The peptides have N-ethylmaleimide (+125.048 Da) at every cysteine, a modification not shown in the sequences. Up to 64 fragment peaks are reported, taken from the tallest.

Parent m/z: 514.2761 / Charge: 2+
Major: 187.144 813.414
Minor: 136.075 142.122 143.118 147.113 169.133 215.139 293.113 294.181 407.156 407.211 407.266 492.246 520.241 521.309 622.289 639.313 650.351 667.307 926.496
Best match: TIYENLFK (secure)
Chemical formula: C49H74N10O14 | Mass error: -0.9 ppm | Explained intensity: 96% | Bond coverage: 7 of 7 | Stretches of unproven order: none
Identified fragments:
- 136.075: imm(Y)
- 147.113: y1
- 187.144: a2
- 215.139: b2
- 293.113: int. YE
- 294.181: y2
- 407.156: int. YEN
- 407.211: y6++
- 407.266: y3
- 520.241: int. IYEN
- 521.309: y4
- 650.351: y5
- 813.414: y6
- 926.496: y7

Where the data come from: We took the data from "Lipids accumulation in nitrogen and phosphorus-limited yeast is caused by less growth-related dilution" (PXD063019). The study covers Yarrowia lipolytica and Rhodotorula toruloides. Sample details: strain: IFO0880; material: cells; method: label-free data-dependent acquisition, Orbitrap Fusion Lumos. The digesting enzyme was trypsin. Frag. method: HCD.